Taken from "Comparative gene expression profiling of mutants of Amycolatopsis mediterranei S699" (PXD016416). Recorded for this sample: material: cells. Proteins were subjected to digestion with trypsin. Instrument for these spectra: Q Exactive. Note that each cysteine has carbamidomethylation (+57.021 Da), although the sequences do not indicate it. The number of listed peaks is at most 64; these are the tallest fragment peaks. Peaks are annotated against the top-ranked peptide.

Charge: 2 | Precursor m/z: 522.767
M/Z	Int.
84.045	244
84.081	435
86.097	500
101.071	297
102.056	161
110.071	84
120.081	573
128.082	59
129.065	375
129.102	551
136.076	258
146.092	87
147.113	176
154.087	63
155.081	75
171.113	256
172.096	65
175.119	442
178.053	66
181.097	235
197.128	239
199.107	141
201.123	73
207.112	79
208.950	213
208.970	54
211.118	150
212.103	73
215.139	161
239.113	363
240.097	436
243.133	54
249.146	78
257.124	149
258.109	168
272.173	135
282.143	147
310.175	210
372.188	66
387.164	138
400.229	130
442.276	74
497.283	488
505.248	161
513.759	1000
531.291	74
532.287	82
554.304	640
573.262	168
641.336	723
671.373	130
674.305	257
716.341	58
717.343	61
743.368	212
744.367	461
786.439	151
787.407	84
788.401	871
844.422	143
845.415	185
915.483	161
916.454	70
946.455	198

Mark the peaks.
{"y1 +R": 175.119, "y3 +PQ": 400.229, "y4 +P": 497.283, "y4++": 249.146, "y5 +G": 554.304, "y6 +S": 641.336, "y7 +F": 788.401, "y8 +Q": 916.454, "b2 +QQ": 257.124, "b2-H2O": 239.113, "b2-NH3": 240.097, "b3-NH3": 387.164, "a1": 101.071, "precursor-H2O++": 513.759, "internal GP": 155.081, "Q-NH3 immonium": 84.045, "F immonium": 120.081}

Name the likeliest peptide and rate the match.
1) QQFSGPPQR | 99%

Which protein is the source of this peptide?
Membrane protein (RAM_14180, A0A9R0U834), residues 297 to 305.

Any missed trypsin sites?
The peptide contains none.

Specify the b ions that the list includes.
b2.

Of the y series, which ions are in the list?
y1, y3, y4, y5, y6, y7 and y8.